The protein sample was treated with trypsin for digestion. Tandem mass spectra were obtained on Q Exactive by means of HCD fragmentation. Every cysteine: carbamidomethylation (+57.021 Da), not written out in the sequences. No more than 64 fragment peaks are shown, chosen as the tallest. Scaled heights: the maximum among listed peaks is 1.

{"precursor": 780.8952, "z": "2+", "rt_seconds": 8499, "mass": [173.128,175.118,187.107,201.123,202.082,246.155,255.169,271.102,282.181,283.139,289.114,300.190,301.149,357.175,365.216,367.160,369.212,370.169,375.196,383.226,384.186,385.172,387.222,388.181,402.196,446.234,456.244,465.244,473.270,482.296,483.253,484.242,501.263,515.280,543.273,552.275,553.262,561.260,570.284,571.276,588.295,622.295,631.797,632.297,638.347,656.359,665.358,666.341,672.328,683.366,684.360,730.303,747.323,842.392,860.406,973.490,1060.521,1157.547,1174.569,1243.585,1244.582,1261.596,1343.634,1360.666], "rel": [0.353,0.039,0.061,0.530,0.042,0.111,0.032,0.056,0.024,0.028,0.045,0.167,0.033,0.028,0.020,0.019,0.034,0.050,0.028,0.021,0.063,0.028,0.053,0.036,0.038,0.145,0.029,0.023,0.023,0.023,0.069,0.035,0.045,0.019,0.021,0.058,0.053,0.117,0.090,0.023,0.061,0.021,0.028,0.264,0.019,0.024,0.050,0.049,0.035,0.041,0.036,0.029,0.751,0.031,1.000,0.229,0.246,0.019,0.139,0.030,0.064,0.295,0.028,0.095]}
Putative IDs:
* SIVSNSIIN(+0.98)ADAEAR	high
Mods: deamidation on N9; Monoisotopic mass: 1559.7791 Da; Precursor mass error: -2.1 ppm; Bonds covered: 13 of 14; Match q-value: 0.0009; Observed mass: 1559.776 Da; Residues the ladder does not order: S1-I2
Peak annotations:
y1	175.118
y2	246.155
y3	375.196
y4	446.234
y5	561.260
y6	632.297
y7	747.323
y8	860.406
y9	973.490
y10	1060.521
y11	1174.569
y12	1261.596
y13	1360.666
b2	201.123
b3	300.190
b4	387.222
b5	501.263
b6	588.295
y7-NH3	730.303
y8-H2O	842.392
y11-NH3	1157.547
y12-H2O	1243.585
y12-H2O²⁺	622.295
y13-NH3	1343.634
y13-NH3²⁺	672.328
b3-H2O	282.181
b4-H2O	369.212
b5-H2O	483.253
b5-NH3	484.242
b6-H2O	570.284
b7-H2O	683.366
b7-NH3	684.360
a2	173.128
a5	473.270
internal-VS	187.107
internal-SN	202.082
internal-SNS-H2O	271.102
internal-VSN-H2O	283.139
internal-SNS	289.114
internal-VSN	301.149
internal-VSNS	388.181
internal-SNSI	402.196